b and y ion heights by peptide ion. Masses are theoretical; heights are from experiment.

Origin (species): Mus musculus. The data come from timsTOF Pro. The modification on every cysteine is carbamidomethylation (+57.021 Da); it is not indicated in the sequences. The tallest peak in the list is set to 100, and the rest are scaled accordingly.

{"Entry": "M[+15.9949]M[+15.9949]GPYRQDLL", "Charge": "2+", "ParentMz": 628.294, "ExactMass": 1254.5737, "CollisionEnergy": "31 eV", "mz": [352.0995, 488.2715, 612.2156, 644.3726, 904.4887, 961.5101, 1011.4023], "h": [100, 55, 50, 71, 35, 75, 79], "assignment": ["b3", "y4", "b5", "y5", "y7", "y8", "b8"]}

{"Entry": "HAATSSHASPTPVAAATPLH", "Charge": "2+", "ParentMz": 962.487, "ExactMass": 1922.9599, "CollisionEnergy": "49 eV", "mz": [366.2136, 381.1881, 467.2613, 468.2201, 609.3355, 680.3726, 692.3110, 763.3482, 850.3802, 876.4938, 1048.4806, 1074.5942], "h": [92, 95, 61, 100, 67, 63, 66, 34, 71, 54, 78, 28], "assignment": ["y3", "b4", "y4", "b5", "y6", "y7", "b7", "b8", "b9", "y9", "b11", "y11"]}

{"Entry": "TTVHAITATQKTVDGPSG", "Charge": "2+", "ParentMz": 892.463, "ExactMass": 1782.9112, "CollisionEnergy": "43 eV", "mz": [432.1725, 439.2299, 510.2671, 531.2409, 623.3511, 632.2886, 724.3988, 760.3835, 795.4359, 888.4421, 989.4898, 1024.5422, 1060.5270], "h": [96, 88, 87, 83, 97, 100, 29, 97, 49, 44, 48, 77, 24], "assignment": ["y5", "b4", "b5", "y6", "b6", "y7", "b7", "y8", "b8", "y9", "y10", "b10", "y11"]}

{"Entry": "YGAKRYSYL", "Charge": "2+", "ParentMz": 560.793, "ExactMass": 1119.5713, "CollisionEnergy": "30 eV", "mz": [295.1652, 382.1973, 545.2606, 576.3253, 701.3617, 739.3886, 826.4206, 829.4567, 900.4938, 957.5153, 989.4839], "h": [85, 59, 44, 88, 44, 84, 93, 89, 54, 100, 90], "assignment": ["y2", "y3", "y4", "b5", "y5", "b6", "b7", "y6", "y7", "y8", "b8"]}